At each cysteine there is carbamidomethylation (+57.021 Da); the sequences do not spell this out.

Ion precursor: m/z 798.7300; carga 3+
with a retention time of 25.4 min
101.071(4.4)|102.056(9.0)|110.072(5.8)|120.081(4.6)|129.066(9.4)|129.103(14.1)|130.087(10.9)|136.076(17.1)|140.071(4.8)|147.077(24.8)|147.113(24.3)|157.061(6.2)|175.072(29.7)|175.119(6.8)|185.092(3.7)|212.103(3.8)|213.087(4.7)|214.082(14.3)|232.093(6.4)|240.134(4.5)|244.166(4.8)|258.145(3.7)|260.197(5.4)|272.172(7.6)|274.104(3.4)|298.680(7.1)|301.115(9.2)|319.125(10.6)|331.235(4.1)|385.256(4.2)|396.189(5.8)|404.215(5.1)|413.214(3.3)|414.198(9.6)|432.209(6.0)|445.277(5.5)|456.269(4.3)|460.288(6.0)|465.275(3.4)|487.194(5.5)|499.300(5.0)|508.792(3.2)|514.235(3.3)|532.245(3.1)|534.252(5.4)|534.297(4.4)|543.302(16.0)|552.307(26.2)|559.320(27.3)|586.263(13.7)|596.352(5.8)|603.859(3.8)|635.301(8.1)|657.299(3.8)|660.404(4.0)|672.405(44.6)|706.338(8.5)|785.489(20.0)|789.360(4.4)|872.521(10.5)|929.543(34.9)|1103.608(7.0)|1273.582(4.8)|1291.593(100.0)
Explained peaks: 147.113 -> y1; 260.197 -> y2; 331.235 -> y3; 445.277 -> y4; 559.320 -> y5; 672.405 -> y6; 785.489 -> y7; 872.521 -> y8; 929.543 -> y9; 465.275 -> y9(2+); 508.792 -> y10(2+); 1103.608 -> y11; 552.307 -> y11(2+); 1291.593 -> b10; 129.103 -> y1-H2O; 130.087 -> y1-NH3; 456.269 -> y9-H2O(2+); 543.302 -> y11-H2O(2+); 1273.582 -> b10-H2O; 101.071 -> a1; 147.077 -> internal-SS-CO; 157.061 -> internal-SS-H2O; 175.072 -> internal-SS; 214.082 -> internal-SSG-H2O; 232.093 -> internal-SSG; 240.134 -> internal-GSL-H2O; 258.145 -> internal-GSL; 319.125 -> internal-SSGS; 413.214 -> internal-LNNA; 120.081 -> Imm-F
First choice: QRQKDN[+0.9840]GCFRSSGSLLNNAIK (tentative, 40%); else Q[+0.9840]RQKDNGCFRSSGSLLNNAIK (doubtful, 20%); else QRQKDNGCFRSSGSLLNNAIK with an M+1 precursor (doubtful, 20%); else QRQ[+0.9840]KDNGCFRSSGSLLNNAIK (doubtful, 10%)
From protein: Alpha-2-macroglobulin (A2M, P01023)
Protein positions: 1072-1092
Measured neutral mass: 2393.168 Da

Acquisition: Derived from Homo sapiens. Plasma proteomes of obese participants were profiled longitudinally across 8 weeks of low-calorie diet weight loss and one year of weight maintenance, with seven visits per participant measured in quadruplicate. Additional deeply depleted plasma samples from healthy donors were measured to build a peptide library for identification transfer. Sample details: material: blood plasma; clinical group: obesity; extract: undepleted plasma digest. Fragmentation by HCD.